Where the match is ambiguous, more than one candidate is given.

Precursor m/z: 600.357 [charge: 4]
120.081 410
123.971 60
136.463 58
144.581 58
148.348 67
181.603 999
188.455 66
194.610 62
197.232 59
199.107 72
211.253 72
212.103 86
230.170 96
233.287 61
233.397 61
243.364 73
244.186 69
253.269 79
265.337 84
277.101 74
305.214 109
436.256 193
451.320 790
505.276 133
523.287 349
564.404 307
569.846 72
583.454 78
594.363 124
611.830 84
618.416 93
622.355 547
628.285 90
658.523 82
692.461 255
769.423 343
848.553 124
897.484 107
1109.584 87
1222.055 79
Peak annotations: y1+ +K(tmtpro) 451.32, y2+ +L 564.40, y4+ +GA 692.46, y6+ +GV 848.55, b1+ +(tmtpro)-M 436.26, b2+ +S 523.29, b3+ +V 622.36, b4+ +F 769.42, b5+ +Q 897.48, y3-NH3+ 618.42, b2-H2O+ 505.28, a3+ 594.36, internal PT 199.11, imm F 120.08, tag ion 305.21
Call: (tmtpro)-MSVFQTQLPTLGVGALK(tmtpro)
Conf.: 99%
Backbone bonds with an ion: 9 of 16
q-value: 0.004
From protein: Protein transport protein Sec24A (Sec24a, Q3U2P1)
Location: 631-647
Organism: Mus musculus
Precursor neutral mass: 2397.399 Da
Residues the ladder does not order: T6-L11, G12-V13, G14-A15

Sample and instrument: The sample was taken from Mus musculus. Conditions of this sample: multiplex: pooled TMTpro-16plex channels of mixed experimental conditions. Digest: trypsin. Recorded with HCD fragmentation (instrument: Orbitrap Eclipse).